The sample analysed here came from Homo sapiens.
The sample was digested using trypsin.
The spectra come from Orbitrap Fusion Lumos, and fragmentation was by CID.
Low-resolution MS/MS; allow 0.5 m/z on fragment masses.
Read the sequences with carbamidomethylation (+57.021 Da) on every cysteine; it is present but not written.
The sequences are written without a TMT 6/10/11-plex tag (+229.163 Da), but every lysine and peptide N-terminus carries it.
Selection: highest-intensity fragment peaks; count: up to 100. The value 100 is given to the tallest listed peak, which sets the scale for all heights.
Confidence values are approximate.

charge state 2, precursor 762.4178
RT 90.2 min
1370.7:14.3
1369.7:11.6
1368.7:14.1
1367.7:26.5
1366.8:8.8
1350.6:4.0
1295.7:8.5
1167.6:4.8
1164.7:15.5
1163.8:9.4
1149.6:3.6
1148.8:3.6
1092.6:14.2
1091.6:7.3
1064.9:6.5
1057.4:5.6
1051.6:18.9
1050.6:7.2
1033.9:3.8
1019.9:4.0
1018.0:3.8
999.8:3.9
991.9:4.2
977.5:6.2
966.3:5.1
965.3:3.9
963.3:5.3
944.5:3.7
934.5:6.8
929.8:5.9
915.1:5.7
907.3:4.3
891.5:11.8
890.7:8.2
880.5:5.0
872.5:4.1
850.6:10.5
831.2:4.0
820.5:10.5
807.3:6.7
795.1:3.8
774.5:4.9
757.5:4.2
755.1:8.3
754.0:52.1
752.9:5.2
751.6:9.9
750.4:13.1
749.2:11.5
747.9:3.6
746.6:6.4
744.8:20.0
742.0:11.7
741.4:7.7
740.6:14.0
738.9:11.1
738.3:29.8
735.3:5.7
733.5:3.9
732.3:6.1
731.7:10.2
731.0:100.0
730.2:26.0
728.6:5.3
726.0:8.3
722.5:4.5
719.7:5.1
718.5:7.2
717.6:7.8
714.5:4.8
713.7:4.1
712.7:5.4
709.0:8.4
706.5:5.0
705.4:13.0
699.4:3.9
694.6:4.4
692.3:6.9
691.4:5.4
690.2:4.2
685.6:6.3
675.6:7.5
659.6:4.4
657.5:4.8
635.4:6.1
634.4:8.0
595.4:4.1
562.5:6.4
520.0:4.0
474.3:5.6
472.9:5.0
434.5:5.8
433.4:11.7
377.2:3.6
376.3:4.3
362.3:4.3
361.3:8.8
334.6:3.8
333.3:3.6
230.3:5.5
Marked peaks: 333.3 -> a1, 361.3 -> b1, 376.3 -> y1, 433.4 -> y2, 474.3 -> b2, 562.5 -> y3, 634.4 -> b3, 657.5 -> y4-H2O, 675.6 -> y4, 705.4 -> b4, 706.5 -> b4 iso1, 890.7 -> y7, 1050.6 -> y8, 1091.6 -> b8, 1148.8 -> b9, 1163.8 -> y9
ID: MLCAGSLEGK
Estimated confidence: 99%
PTMs: only the fixed ones
Mass error: -2.8 ppm
Explained intensity: 13%
Backbone bonds with an ion: 8 of 9
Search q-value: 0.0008
Residues whose order the peaks leave open: G5-S6